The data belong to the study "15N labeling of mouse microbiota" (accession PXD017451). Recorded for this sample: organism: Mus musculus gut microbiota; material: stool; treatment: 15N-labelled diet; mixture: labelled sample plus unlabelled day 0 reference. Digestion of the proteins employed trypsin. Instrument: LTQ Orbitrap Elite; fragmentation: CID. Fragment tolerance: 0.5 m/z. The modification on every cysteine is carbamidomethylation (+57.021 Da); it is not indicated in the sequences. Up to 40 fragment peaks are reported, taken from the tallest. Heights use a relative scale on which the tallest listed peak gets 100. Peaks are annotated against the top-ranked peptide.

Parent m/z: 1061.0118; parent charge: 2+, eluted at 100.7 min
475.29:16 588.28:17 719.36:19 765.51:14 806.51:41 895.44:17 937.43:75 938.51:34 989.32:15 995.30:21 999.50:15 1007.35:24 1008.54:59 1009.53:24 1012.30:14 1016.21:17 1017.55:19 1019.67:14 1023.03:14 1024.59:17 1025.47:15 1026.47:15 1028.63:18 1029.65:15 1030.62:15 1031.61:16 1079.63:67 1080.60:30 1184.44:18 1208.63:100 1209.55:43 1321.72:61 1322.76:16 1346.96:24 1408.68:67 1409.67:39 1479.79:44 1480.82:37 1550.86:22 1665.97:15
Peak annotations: 475.29 y5 | 588.28 y6 | 719.36 y7 | 806.51 y8 | 895.44 b9-H2O | 937.43 y9 | 938.51 y9 iso1 | 1008.54 y10 | 1009.53 y10 iso1 | 1024.59 b10-H2O | 1079.63 y11 | 1080.60 y11 iso1 | 1208.63 y12 | 1209.55 y12 iso1 | 1321.72 y13 | 1322.76 y13 iso1 | 1408.68 y14 | 1409.67 y14 iso1 | 1479.79 y15 | 1480.82 y15 iso1 | 1550.86 y16
Rank 1: MPDLNAASLEAAMSMIAGTAR (confidence 0.70); MPDLNAASIEAAMSMIAGTAR (confidence 0.30)
Precursor neutral mass: 2120.009 Da